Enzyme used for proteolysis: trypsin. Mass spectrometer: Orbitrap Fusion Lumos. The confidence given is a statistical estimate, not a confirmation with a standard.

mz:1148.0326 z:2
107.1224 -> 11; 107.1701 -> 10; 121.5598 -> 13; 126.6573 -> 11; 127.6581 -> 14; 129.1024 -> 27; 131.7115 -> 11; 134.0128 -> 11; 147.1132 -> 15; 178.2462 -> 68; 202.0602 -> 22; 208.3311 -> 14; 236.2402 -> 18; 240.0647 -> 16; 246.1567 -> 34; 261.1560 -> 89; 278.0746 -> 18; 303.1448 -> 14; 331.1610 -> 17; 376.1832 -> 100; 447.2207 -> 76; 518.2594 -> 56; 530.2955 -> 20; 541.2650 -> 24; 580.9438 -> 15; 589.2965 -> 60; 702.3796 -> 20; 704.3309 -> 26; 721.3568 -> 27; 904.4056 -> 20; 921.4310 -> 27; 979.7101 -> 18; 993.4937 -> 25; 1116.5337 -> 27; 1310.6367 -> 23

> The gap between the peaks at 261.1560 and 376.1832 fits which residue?
The gap equals 115.0272 and corresponds to asparagine (N) with deamidation, which has a residue mass of 115.0269.

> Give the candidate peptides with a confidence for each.
KSDNLYAESM(ox)FYQLAAAN(deam)GGK [high, 99%]

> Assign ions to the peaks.
129.1024 [y1-H2O]; 147.1132 [y1]; 261.1560 [y3]; 331.1610 [b3]; 376.1832 [y4]; 447.2207 [y5]; 518.2594 [y6]; 541.2650 [b5-NH3]; 589.2965 [y7]; 702.3796 [y8]; 704.3309 [b6-NH3]; 721.3568 [b6]; 904.4056 [b8-NH3]; 921.4310 [b8]; 993.4937 [y10]; 1310.6367 [y13-CH4SO]

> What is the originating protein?
D-alanyl-D-alanine carboxypeptidase/D-alanyl-D-alanine-endopeptidase (dacB, A0A2D3NFQ6), residues 278 to 298; it is shared, with other genes numbering 2.